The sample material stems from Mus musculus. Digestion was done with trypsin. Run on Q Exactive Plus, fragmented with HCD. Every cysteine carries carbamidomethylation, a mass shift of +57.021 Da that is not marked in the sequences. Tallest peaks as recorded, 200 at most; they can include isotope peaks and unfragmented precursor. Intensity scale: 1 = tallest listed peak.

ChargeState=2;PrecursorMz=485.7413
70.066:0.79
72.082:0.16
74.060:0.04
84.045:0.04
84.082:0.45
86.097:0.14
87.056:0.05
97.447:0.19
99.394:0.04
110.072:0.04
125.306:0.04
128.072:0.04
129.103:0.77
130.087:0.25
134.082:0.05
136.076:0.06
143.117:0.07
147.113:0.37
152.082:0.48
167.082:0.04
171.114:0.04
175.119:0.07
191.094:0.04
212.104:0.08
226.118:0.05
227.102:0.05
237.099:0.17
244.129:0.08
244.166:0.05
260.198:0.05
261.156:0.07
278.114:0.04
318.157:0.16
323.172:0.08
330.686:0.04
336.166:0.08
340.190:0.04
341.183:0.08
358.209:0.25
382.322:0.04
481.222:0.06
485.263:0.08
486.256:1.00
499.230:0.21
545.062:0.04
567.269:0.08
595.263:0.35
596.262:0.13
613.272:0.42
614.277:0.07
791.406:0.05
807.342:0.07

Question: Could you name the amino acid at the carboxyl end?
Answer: Lysine (K).

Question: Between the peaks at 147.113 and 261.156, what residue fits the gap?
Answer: The step is 114.043; asparagine (N) has residue mass 114.043 and matches it.

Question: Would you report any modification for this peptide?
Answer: Yes, this peptide carries acetylation on the N-terminus.

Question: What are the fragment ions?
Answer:
147.113	y1 +K
261.156	y2 +N
358.209	y3 +P
318.157	y5²⁺ +YN
791.406	y7 +GV
237.099	b2 +[Acetyl]-HG
336.166	b3 +V
499.230	b4 +Y
613.272	b5 +N
129.103	y1-H2O
130.087	y1-NH3
244.129	y2-NH3
341.183	y3-NH3
481.222	b4-H2O
595.263	b5-H2O
807.342	b7-NH3
152.082	a1
212.104	NP internal
278.114	YN internal
70.066	P immonium
72.082	V immonium
84.082	K-NH3 immonium
87.056	N immonium
110.072	H immonium
136.076	Y immonium
596.262	b5-H2O isotope
614.277	b5 isotope

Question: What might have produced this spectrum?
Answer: [Acetyl]-HGVYNPNK
Confidence in the match: probable, 85%

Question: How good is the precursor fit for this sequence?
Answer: Since the calculated m/z is 485.7407, the error works out to +1.3 ppm.

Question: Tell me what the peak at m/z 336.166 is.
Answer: m/z 336.166: b3, the first 3 residues (HGV), charge 1+.

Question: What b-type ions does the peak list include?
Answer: b2, b3, b4 and b5.